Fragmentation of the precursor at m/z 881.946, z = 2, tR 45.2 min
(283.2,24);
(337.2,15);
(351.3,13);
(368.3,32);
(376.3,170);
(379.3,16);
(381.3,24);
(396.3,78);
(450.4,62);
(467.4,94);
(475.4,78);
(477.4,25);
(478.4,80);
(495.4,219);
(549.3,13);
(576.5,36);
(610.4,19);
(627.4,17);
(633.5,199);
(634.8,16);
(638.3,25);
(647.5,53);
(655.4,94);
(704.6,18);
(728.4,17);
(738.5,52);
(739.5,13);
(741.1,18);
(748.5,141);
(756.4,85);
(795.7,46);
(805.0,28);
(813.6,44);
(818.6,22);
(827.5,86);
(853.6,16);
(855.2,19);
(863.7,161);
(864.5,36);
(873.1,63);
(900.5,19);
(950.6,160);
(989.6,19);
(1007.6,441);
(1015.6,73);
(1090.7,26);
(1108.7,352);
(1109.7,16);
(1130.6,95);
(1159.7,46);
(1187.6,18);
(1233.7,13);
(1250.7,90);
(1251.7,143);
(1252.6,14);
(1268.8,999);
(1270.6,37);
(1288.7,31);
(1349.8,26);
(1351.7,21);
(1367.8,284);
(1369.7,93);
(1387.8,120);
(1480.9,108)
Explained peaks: 376.3 -> y1 +K[TMT6plex], 475.4 -> y2 +V, 576.5 -> y3 +T, 633.5 -> y4 +G, 748.5 -> y5 +D, 863.7 -> y6 +D, 950.6 -> y7 +S, 1007.6 -> y8 +G, 1108.7 -> y9 +T, 1268.8 -> y10 +C[Carbamidomethyl], 1367.8 -> y11 +V, 1480.9 -> y12 +L, 805.0 -> y13(2+) +Q, 283.2 -> b3 +GPQ, 396.3 -> b4 +L, 495.4 -> b5 +V, 655.4 -> b6 +C[Carbamidomethyl], 756.4 -> b7 +T, 813.6 -> b8 +G, 900.5 -> b9 +S, 1015.6 -> b10 +D, 1130.6 -> b11 +D, 1187.6 -> b12 +G, 1288.7 -> b13 +T, 1387.8 -> b14 +V, 989.6 -> y8-H2O, 1090.7 -> y9-H2O, 1250.7 -> y10-H2O, 1251.7 -> y10-NH3, 1349.8 -> y11-H2O, 379.3 -> b4-NH3, 477.4 -> b5-H2O, 478.4 -> b5-NH3, 638.3 -> b6-NH3, 738.5 -> b7-H2O, 1270.6 -> b13-H2O, 1369.7 -> b14-H2O, 368.3 -> a4, 467.4 -> a5, 873.1 -> p-H2O(2+), 864.5 -> y6 iso1, 1109.7 -> y9 iso1, 1252.6 -> y10-NH3 iso1
Proposed sequence: GPQLVC[Carbamidomethyl]TGSDDGTVK[TMT6plex] - 0.99
Modified residues: carbamidomethylation on C6 and a TMT 6/10/11-plex tag on K15; Formula: C70[13C]4H124N19[15N]O27S; Calculated mass: 1761.8770 Da; Bonds covered: 13 of 14; Observed mass: 1761.877 Da; Stretches of unproven order: G1-P2

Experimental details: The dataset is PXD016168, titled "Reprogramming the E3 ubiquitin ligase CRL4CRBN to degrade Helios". The sample was obtained from Homo sapiens. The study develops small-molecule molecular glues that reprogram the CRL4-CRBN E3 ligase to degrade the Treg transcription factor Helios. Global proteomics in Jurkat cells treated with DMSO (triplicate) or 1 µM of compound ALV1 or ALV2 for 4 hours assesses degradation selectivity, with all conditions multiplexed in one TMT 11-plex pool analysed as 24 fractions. The sample: run type: fraction series; strain: Jurkat; material: cells; health: T-cell acute lymphoblastic leukemia cell line; time: 4 hours; tmt channels: vehicle (DMSO) x3, ALV1 1 µM, ALV2 1 µM; fraction: 20. The proteins had been digested by trypsin. Spectra from Orbitrap Fusion Lumos, fragmentation method CID. MS2 resolution: low (0.5 m/z tolerance).